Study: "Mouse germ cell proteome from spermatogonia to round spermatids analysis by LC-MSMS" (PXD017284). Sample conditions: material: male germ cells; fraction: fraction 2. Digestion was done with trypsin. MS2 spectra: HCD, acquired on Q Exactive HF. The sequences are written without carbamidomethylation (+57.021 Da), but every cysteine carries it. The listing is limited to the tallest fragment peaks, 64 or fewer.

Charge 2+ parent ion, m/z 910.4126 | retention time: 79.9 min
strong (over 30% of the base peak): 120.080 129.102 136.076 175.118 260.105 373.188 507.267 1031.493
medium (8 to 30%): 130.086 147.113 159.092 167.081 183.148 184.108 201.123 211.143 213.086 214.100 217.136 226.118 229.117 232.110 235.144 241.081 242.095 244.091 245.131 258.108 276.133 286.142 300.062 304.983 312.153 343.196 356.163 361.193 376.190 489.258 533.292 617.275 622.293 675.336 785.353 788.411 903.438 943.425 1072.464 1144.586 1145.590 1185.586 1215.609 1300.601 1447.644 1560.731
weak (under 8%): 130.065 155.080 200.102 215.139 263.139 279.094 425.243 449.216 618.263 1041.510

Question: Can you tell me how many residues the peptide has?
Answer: It has 15 residues.

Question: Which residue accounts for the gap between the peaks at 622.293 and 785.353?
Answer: The spacing comes out at 163.060. That corresponds to tyrosine (Y), residue mass 163.063.

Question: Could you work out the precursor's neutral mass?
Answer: Multiplying (m/z − 1.00728) by 2 gives a neutral mass of 1818.811 Da.

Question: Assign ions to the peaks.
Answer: {"y1 +R": 175.12, "y4 +AFN": 507.27, "y5 +N[Deamidated]": 622.29, "y6 +Y": 785.35, "y8 +SA": 943.43, "y9 +E": 1072.46, "y12 +FDL": 1447.64, "y13 +L": 1560.73, "b2 +QM": 260.11, "b3 +L": 373.19, "y4-H2O": 489.26, "b2-H2O": 242.10, "b3-NH3": 356.16, "b5-H2O": 617.28, "b5-NH3": 618.26, "a2": 232.11, "internal-DL-CO": 201.12, "internal-ML-CO": 217.14, "internal-DL": 229.12, "internal-ML": 245.13, "internal-YN[Deamidated]": 279.09, "immonium F": 120.08, "immonium Y": 136.08}

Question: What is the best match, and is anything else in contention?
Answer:
#1 QMLFDLESAYN[Deamidated]AFNR [fairly confident, 95%]
#2 QMLFDLESAYNAFN[Deamidated]R [doubtful, 5%]
These differ only in where the modification sits.

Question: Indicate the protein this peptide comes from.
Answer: Vacuolar protein sorting-associated protein 28 homolog (Vps28, Q9D1C8), residues 203 to 217.